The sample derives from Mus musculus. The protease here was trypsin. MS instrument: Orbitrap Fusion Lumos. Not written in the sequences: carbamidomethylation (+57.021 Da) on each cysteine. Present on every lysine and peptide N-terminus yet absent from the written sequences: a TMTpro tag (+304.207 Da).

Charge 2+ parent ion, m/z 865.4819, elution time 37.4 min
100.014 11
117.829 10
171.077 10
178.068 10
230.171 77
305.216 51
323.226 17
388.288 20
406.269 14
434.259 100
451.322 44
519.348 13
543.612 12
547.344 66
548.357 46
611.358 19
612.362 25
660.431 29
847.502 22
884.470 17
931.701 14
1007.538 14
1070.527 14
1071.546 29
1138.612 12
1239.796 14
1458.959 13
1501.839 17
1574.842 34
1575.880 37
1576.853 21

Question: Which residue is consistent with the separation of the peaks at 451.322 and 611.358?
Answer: The gap comes to 160.036. The residue that fits is cysteine (C) with carbamidomethylation, residue mass 160.031.

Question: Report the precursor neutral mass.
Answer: 1728.949 Da, from (m/z − 1.00728) × 2.

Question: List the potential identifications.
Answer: EIIGECICK
Conf.: 99%

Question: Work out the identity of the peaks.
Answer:
434.259	b1
547.344	b2
305.216	intact tag
451.322	y1
660.431	b3
611.358	y2
884.470	y4
406.269	a1
1070.527	y6
519.348	a2